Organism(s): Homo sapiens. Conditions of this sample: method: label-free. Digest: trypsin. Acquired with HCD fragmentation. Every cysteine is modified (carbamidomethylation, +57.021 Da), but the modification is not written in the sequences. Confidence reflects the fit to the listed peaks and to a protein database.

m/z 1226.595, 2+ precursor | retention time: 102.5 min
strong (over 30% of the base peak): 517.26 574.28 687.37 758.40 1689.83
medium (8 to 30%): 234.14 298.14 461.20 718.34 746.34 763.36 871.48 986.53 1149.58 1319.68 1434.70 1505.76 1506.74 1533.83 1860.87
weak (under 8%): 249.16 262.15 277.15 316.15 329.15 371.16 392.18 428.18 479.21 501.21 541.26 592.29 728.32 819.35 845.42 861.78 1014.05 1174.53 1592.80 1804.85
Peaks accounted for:
234.14  y2
517.26  y5
574.28  y6
687.37  y7
758.40  y8
871.48  y9
986.53  y10
1149.58  y11
1319.68  y13
1434.70  y14
1505.76  y15
1592.80  y16
1689.83  y17
845.42  y17++
1860.87  y19
277.15  b2
392.18  b3
479.21  b4
592.29  b5
763.36  b7
461.20  b4-H2O
746.34  b7-NH3
249.16  a2
298.14  internal LDS-H2O
316.15  internal LDS
371.16  internal PSAN[+0.9840]
428.18  internal PSAN[+0.9840]G
541.26  internal PSAN[+0.9840]GL
Peptide: YLDSLGNPSAN[+0.9840]GLYDLALGPADSK (0.99)
Calculated mass: 2451.1806 Da; Matched intensity: 87%; Bond coverage: 17 of 23; Protein match: DNA-directed RNA polymerase I subunit RPA1 (POLR1A, O95602); Taxon: Homo sapiens; Stretches of unproven order: Y1-L2, G6-N7, G12-L13, P20-D22, S23-K24